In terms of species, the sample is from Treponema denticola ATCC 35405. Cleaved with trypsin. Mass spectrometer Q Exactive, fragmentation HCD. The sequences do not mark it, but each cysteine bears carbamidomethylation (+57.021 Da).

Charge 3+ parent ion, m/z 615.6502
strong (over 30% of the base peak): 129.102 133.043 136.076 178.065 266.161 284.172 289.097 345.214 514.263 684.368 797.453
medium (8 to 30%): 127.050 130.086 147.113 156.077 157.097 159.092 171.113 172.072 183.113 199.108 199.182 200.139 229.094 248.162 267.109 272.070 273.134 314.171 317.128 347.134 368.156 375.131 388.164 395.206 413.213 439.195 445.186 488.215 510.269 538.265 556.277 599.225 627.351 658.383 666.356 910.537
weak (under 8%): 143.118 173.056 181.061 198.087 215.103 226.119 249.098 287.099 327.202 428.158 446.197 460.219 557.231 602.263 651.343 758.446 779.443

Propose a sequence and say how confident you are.
GVCQVGNGYLIGITEHK
Est. probability: 99%

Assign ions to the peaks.
y1+	147.11
y2+	284.17
y3+	413.21
y4+	514.26
y5+	627.35
y6+	684.37
y7+	797.45
y8+	910.54
y12++	651.34
b2+	157.10
b3+	317.13
b4+	445.19
y1-NH3+	130.09
y2-H2O+	266.16
y3-H2O+	395.21
y6-H2O+	666.36
y7-H2O+	779.44
b4-NH3+	428.16
a2+	129.10
int(IG-CO)	143.12
int(IG)	171.11
int(GN)	172.07
int(GNG)	229.09
int(EH-H2O)	249.10
int(EH)	267.11
int(CQ)	289.10
int(TEH)	368.16
int(VCQ)	388.16
immonium C(cam)	133.04
immonium Y	136.08